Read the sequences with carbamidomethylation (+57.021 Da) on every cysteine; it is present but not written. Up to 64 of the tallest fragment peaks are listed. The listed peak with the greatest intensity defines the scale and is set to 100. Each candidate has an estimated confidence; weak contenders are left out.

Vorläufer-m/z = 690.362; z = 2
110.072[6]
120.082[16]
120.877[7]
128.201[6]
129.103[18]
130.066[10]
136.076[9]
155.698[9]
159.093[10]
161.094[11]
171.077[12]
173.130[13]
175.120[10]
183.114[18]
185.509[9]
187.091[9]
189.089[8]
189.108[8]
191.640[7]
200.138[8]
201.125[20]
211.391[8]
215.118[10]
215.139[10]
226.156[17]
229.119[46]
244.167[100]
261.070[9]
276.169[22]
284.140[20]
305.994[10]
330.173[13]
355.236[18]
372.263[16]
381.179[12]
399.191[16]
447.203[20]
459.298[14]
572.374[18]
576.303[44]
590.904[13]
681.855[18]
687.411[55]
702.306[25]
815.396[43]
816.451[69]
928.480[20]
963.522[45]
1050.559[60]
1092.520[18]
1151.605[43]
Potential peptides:
- LDTSFEDLSKPK 99%
Mods: none
Calculated monoisotopic mass: 1378.6980 Da
Share of listed intensity explained: 64%
Bonds covered: 9 of 11
Measured neutral mass: 1378.709 Da
Order not fixed by the main ion series: L1-D2, P11-K12
Matched peaks:
immonium F: 120.082
y1-H2O+: 129.103
int. TS-CO: 161.094
int. TS-H2O: 171.077
int. TS: 189.089
a2+: 201.125
y2-H2O+: 226.156
b2+: 229.119
y2+: 244.167
b3+: 330.173
y3-NH3+: 355.236
y3+: 372.263
b4-H2O+: 399.191
y4+: 459.298
y5+: 572.374
y10++: 576.303
parent-NH3++: 681.855
y6+: 687.411
y7+: 816.451
y8+: 963.522
y9+: 1050.559
y10+: 1151.605

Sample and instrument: The sample under study is from Homo sapiens. Fragmentation mode: HCD.